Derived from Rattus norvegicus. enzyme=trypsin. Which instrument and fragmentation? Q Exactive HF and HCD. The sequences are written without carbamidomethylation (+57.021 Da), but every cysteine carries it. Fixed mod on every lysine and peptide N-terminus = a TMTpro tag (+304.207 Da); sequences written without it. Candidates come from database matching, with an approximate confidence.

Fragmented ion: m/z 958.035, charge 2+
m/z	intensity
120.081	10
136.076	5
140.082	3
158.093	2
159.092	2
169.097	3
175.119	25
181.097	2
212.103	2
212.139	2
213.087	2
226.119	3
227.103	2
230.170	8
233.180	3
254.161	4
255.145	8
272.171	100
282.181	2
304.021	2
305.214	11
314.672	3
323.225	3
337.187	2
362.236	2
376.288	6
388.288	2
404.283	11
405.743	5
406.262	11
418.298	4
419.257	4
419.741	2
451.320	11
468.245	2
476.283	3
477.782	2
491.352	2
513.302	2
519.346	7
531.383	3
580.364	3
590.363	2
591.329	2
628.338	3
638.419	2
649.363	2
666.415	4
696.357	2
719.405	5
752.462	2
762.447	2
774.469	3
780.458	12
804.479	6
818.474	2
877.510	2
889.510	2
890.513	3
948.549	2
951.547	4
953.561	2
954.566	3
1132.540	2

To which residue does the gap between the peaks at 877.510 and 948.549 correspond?
The spacing comes out at 71.039. That corresponds to alanine (A), residue mass 71.037.

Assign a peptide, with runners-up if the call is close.
1. TLFNPAPAIADLDPR - 0.99

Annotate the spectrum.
{"120.081": "Imm-F", "158.093": "y1-NH3", "169.097": "int. PA", "175.119": "y1", "212.103": "int. NP", "213.087": "int. DP", "254.161": "y2-H2O", "255.145": "y2-NH3", "272.171": "y2", "282.181": "int. PAI", "305.214": "whole tag", "337.187": "int. PAPA", "406.262": "b1", "468.245": "int. PAIAD", "491.352": "a2", "519.346": "b2", "638.419": "a3", "666.415": "b3", "752.462": "a4", "762.447": "b4-H2O", "780.458": "b4", "877.510": "b5", "948.549": "b6"}

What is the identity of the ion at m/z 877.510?
At m/z 877.510 the ion is b5, which denotes the first 5 residues (TLFNP), charge 1+.

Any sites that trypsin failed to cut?
No, none.